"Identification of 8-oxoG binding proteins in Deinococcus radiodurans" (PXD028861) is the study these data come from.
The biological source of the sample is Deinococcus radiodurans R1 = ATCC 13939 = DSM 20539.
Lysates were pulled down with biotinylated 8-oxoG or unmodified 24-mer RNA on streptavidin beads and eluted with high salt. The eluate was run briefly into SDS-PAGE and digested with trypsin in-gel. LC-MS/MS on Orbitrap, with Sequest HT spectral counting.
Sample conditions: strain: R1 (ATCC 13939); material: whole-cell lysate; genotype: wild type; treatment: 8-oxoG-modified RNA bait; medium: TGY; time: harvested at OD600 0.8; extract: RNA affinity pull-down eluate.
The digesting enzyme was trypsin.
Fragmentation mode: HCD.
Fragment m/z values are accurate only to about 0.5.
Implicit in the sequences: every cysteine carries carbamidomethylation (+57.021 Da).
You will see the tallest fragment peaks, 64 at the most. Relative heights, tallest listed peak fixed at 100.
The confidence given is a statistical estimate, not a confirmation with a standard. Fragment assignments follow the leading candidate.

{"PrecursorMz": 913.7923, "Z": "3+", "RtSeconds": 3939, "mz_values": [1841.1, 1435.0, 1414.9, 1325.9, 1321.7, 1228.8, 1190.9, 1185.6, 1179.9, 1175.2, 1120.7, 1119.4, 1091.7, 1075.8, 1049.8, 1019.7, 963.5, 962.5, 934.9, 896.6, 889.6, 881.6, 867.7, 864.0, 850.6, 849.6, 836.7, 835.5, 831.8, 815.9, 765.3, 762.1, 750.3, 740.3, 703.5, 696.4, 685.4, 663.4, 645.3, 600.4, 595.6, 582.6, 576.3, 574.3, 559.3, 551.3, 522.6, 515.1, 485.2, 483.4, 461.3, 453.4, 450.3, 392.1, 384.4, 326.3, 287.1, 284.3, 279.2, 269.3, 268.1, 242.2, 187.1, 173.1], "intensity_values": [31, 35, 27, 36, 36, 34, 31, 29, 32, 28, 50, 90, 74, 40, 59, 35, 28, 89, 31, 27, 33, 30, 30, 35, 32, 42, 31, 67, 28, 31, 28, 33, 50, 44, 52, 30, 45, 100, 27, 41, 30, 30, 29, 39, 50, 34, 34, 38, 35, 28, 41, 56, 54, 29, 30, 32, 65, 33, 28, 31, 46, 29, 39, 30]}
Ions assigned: 450.3: y4 | 750.3: y7 +GEN | 849.6: y8 +V | 962.5: y9 +I | 1091.7: y10 +E | 1228.8: y11 +H | 1325.9: y12 +P | 663.4: y12++ | 1841.1: y17 | 1119.4: y21++ | 703.5: b6 | 515.1: b9++ +PVE | 1414.9: b13 | 889.6: b16++ +PHE | 685.4: b6-H2O | 881.6: b8-H2O | 576.3: a5 | 963.5: y9 isotope
ID: KNM(ox)ITVPVEN(deam)GTIPHEIVGENSTSR [likely]